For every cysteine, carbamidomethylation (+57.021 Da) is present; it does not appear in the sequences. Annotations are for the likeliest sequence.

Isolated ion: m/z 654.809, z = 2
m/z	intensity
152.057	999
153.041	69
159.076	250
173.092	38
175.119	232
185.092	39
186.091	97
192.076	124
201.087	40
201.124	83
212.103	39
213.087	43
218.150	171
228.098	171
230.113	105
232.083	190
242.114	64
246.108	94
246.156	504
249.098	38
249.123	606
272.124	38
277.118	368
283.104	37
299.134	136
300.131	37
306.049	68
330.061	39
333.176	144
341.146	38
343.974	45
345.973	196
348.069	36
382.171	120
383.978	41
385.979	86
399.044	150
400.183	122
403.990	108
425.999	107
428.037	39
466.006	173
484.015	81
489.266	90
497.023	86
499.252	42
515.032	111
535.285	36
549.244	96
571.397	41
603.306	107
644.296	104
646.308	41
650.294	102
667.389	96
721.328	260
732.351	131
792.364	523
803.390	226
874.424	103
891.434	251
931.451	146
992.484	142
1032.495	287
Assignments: 249.123 a2, 277.118 b2, 1032.495 y11, 803.390 y8, 218.150 y2, 931.451 y10, 333.176 y3, 732.351 y7, 400.183 ENGV internal, 603.306 y6, 230.113 TGA internal, 874.424 y9, 489.266 y5, 201.124 y2-NH3, 212.103 TGA-H2O internal, 272.124 AAE internal
Sequences that fit:
1) FETGAAENGVDAK	very high, 99%
Modifications: none; Theoretical neutral mass: 1307.5994 Da; Bonds covered: 9 of 12; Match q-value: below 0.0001; Species: Ruegeria pomeroyi; Observed mass: 1307.603 Da; Stretches of unproven order: F1-E2, G9-V10, A12-K13

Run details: The study covers Alteromonas macleodii and Ruegeria pomeroyi DSS-3. For digestion, trypsin was used. For these measurements the instrument was Orbitrap Fusion.